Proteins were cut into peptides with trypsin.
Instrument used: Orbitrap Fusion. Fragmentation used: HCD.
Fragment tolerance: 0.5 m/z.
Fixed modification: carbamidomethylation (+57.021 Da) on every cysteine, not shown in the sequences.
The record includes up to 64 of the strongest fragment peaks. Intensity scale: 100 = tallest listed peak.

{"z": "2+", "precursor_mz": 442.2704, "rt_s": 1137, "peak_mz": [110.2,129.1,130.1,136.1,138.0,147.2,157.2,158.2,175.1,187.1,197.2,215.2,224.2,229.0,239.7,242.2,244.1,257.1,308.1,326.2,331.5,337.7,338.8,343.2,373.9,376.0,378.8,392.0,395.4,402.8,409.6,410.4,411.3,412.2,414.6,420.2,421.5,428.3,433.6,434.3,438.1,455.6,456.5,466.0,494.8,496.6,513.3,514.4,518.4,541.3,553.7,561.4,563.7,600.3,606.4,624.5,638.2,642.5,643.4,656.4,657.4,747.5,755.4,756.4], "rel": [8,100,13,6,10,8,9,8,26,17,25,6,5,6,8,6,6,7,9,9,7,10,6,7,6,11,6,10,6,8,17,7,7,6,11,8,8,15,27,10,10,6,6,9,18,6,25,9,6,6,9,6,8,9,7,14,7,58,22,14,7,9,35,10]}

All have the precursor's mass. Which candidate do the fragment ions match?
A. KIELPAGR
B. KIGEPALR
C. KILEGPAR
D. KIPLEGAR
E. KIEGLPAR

Candidate E. Number of matched b and y ions: 6 for A, 7 for B, 7 for C, 6 for D and 12 for E.

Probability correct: 99%
Explained peaks: 157.2 y1-H2O, 175.1 y1, 224.2 b2-H2O, 242.2 b2, 326.2 y3-NH3, 428.3 b4, 513.3 y5, 514.4 y5 M+1, 541.3 b5, 642.5 y6, 643.4 y6 M+1, 755.4 y7, 756.4 y7 M+1